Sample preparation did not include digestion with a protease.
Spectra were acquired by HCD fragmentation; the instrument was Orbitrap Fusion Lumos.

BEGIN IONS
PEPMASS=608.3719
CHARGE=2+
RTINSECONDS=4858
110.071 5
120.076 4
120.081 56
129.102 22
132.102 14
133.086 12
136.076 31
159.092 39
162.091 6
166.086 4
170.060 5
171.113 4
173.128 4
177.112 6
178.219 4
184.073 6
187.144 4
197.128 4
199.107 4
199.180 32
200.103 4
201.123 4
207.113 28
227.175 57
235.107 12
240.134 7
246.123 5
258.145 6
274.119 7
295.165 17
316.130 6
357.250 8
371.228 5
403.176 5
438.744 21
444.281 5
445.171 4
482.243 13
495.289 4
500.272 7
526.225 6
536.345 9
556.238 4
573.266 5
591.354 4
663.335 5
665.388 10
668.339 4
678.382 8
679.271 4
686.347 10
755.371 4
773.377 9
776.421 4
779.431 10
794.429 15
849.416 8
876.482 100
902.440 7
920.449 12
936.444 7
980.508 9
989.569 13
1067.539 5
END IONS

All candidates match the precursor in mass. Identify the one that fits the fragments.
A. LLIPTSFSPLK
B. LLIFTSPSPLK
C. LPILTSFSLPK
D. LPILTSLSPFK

Option A. Ion matches (b and y): 10 for A, 7 for B, 5 for C and 3 for D.

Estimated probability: 99%
Assigned peaks:
357.250 y3
444.281 y4
591.354 y5
678.382 y6
779.431 y7
876.482 y8
438.744 y8++
989.569 y9
495.289 y9++
227.175 b2
129.102 y1-H2O
199.180 a2
171.113 internal PT-CO
199.107 internal PT
120.081 Imm-F
Looks chimeric with: FSWEEKLYL (2+), giving y1 132.102, b2 235.107, y2 295.165, y4 536.345, y5 665.388, b5 679.271, y6 794.429, b7 920.449, y7 980.508, y8 1067.539